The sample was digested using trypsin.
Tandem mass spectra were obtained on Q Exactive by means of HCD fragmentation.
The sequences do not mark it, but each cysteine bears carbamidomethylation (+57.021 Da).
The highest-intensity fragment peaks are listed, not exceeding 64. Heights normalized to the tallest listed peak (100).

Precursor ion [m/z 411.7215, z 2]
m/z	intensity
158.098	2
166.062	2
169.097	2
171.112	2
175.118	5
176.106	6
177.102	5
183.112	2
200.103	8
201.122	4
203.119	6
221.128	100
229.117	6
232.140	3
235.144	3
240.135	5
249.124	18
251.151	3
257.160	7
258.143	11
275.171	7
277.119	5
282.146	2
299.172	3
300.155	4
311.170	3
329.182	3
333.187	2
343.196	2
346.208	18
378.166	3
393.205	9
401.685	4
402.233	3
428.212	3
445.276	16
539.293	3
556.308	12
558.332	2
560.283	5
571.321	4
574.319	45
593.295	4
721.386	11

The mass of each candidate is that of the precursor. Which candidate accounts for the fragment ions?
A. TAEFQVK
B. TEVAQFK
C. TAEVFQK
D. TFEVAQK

TFEVAQK, option D.

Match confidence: 0.99
Ion assignments: 275.171 y(2), 346.208 y(3), 445.276 y(4), 574.319 y(5), 721.386 y(6), 249.124 b(2), 378.166 b(3), 257.160 y(2)-H2O, 258.143 y(2)-NH3, 329.182 y(3)-NH3, 556.308 y(5)-H2O, 221.128 a(2), 171.112 internal VA, 200.103 internal AQ, 201.122 internal EV-CO, 229.117 internal EV, 277.119 internal FE, 282.146 internal EVA-H2O, 299.172 internal VAQ, 300.155 internal EVA, 428.212 internal EVAQ